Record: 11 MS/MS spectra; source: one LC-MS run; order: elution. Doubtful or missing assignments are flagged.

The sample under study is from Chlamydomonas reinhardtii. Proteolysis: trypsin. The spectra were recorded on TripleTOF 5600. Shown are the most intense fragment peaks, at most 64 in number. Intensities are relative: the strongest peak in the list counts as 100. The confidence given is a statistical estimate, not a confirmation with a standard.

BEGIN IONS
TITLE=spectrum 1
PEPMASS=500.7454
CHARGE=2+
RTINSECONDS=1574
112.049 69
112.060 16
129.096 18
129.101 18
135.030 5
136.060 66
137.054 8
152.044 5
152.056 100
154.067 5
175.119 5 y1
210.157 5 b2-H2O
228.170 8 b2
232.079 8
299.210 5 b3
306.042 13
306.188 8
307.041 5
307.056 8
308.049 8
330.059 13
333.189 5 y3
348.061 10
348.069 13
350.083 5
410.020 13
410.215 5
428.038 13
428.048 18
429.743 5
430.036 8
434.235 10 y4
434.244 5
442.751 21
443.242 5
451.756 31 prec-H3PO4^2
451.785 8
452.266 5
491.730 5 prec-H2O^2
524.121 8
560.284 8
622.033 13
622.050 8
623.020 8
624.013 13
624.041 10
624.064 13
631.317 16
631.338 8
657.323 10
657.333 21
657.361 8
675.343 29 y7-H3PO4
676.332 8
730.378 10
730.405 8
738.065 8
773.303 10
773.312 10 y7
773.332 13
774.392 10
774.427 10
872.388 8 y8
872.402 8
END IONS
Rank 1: KVAT[Phospho]STGTR
Confidence: low, 45%
Competing matches: KVATS[Phospho]TGTR [low, 45%]; something unlisted [very low, 10%]

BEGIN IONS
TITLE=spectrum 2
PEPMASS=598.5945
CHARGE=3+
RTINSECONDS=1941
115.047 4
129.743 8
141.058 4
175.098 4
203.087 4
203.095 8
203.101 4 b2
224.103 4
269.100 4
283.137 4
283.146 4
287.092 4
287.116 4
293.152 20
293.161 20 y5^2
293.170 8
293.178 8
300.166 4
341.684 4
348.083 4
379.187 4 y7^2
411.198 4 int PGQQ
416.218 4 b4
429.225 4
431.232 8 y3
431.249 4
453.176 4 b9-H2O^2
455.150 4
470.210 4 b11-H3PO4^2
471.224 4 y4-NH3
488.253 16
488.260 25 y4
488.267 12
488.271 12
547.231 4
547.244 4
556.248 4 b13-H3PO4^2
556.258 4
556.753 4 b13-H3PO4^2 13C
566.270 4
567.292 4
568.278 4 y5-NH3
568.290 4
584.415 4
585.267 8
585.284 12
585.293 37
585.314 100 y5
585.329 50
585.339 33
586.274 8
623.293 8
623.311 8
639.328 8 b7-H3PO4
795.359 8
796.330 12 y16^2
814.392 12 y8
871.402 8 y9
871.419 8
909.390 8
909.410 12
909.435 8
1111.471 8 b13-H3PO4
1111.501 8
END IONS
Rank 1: TTGRGPS[Phospho]ADGGGDPGQQR
Confidence: high, 95%
Competing matches: none close
Mass error: +7.1 ppm

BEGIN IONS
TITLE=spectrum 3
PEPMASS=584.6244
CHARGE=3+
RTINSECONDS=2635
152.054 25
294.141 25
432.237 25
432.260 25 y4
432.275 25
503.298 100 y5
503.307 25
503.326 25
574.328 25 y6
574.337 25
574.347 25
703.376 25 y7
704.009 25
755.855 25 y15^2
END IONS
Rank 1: LQTRPSAS[Phospho]GAEAAGVTR
Confidence: low, 40%
Competing matches: LQTRPS[Phospho]ASGAEAAGVTR [very low, 35%]; LQT[Phospho]RPSASGAEAAGVTR [very low, 15%]

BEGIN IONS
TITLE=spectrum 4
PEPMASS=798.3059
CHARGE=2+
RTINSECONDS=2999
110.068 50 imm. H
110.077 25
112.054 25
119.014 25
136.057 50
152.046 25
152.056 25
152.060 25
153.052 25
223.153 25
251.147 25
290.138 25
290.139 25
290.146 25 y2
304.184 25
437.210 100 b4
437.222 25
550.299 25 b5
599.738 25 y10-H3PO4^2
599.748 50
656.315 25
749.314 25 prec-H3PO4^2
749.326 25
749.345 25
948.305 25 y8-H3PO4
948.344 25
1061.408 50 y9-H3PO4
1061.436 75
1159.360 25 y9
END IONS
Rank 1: DALHLEDS[Phospho]DDDDR
Confidence: high, 90%
Competing matches: none close
Mass error: +11.8 ppm

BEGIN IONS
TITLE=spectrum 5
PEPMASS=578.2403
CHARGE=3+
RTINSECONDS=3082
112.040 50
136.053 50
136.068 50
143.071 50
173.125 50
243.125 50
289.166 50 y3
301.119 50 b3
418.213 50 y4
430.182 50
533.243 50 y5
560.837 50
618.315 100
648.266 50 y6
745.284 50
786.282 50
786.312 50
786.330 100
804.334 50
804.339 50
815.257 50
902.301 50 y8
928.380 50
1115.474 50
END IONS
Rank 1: ANDAFVAAASS[Phospho]DDEGGR
Confidence: moderate, 70%
Competing matches: ANDAFVAAAS[Phospho]SDDEGGR [very low, 15%]

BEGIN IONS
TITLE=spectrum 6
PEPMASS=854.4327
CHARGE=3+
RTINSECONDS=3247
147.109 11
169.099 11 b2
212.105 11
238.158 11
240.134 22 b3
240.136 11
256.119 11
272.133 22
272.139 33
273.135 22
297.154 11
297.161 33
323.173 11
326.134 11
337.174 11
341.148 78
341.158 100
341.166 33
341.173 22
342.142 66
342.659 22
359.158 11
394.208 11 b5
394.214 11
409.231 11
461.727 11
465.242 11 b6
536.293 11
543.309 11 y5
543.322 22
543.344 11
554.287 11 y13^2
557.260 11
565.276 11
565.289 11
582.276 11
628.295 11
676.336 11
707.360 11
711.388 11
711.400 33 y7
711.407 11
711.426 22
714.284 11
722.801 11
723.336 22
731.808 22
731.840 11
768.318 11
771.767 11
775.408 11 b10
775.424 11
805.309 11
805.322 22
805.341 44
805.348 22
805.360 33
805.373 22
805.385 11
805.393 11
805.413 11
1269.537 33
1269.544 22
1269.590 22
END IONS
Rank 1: APAPGAPAAAAS[Phospho]PSVSAGPGGGAPAPAVEK
Confidence: low, 55%
Competing matches: APAPGAPAAAASPSVS[Phospho]AGPGGGAPAPAVEK [very low, 25%]; APAPGAPAAAASPS[Phospho]VSAGPGGGAPAPAVEK [very low, 15%]

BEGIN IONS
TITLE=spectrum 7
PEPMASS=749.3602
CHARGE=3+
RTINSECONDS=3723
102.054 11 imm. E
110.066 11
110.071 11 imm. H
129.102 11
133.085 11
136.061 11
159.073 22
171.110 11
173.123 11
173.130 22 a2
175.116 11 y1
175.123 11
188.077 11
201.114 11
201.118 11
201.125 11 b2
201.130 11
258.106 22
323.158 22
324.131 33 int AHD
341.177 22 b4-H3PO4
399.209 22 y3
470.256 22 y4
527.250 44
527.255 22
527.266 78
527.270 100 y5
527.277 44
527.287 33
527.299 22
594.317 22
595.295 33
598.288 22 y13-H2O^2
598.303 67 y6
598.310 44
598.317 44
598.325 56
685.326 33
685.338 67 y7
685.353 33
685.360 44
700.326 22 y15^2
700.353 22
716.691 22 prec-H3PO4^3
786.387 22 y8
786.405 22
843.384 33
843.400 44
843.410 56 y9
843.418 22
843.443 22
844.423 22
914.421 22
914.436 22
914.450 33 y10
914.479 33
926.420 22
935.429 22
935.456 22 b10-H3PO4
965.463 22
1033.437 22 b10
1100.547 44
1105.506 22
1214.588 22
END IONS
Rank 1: SLS[Phospho]ASLAHDAIGEAGTSAGASHR
Confidence: low, 60%
Competing matches: SLSAS[Phospho]LAHDAIGEAGTSAGASHR [very low, 30%]; S[Phospho]LSASLAHDAIGEAGTSAGASHR [very low, 10%]

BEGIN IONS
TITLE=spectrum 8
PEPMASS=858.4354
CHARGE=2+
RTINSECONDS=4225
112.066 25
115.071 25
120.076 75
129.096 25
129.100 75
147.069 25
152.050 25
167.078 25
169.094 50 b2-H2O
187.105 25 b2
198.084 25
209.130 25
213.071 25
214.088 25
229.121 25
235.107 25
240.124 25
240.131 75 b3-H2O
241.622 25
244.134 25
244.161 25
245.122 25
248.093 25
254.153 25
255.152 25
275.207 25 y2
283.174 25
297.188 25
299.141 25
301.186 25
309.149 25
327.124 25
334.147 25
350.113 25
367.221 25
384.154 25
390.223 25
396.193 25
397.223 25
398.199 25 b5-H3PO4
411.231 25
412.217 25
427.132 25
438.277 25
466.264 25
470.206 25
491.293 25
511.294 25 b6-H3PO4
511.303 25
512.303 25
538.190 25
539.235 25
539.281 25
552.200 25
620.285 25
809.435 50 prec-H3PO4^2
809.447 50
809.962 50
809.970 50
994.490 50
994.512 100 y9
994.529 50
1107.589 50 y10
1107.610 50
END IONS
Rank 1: VSAAS[Phospho]LLDVSTTTDKK
Confidence: moderate, 80%
Competing matches: VS[Phospho]AASLLDVSTTTDKK [very low, 10%]

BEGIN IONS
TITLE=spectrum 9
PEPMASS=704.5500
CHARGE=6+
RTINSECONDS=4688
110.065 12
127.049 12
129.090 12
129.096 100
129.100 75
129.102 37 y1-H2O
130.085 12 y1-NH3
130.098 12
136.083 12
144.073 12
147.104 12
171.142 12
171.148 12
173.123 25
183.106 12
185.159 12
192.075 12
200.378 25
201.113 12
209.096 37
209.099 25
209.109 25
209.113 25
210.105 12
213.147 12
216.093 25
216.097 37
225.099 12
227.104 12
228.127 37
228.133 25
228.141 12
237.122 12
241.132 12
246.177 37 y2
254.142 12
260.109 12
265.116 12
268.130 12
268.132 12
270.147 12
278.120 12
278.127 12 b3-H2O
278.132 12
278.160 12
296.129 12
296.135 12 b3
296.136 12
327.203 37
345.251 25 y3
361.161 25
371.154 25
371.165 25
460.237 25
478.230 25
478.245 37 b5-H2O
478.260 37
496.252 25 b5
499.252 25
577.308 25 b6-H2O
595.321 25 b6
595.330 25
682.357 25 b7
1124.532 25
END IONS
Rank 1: AHSVTVSGNT[Phospho]VVINIKPGSEKPEASGLRPTDIVSQLDVVK
Confidence: low, 55%
Competing matches: something unlisted [low, 45%]

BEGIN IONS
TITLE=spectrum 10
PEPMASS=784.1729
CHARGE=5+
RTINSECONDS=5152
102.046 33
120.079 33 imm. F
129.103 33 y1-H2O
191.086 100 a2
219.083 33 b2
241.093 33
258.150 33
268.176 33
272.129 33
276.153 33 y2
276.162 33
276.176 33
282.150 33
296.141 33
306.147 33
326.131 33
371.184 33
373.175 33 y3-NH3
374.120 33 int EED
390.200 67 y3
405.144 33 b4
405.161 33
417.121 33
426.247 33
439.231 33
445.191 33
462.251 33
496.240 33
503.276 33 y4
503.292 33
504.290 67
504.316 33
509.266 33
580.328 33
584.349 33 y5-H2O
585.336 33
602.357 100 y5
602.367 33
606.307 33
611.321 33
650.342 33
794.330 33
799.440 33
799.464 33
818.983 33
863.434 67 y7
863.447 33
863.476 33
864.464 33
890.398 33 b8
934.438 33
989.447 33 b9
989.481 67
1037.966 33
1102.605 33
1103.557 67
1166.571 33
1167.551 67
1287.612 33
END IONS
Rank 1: M[Oxidation]AGEIKDEVIDADDSLEEDFKAEAISSENM[Oxidation]VLNEK
Confidence: high, 90%
Competing matches: none close
Mass error: +13.2 ppm

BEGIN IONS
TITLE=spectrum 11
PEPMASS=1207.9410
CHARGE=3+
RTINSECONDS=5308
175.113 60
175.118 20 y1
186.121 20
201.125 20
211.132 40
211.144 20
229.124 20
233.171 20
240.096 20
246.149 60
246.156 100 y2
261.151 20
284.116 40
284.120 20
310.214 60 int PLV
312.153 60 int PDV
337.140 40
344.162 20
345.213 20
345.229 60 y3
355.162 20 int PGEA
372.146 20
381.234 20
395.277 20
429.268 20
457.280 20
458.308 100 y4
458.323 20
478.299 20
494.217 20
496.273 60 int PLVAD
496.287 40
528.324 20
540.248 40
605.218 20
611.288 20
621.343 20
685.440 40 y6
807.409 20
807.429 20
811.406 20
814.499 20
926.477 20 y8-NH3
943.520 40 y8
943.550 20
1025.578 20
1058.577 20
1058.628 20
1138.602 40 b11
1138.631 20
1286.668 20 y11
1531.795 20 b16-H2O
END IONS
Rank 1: FIAPLVADPDVPGEAGGAADLDDEDLDEEQVLVAR
Confidence: low, 60%
Competing matches: something unlisted [low, 40%]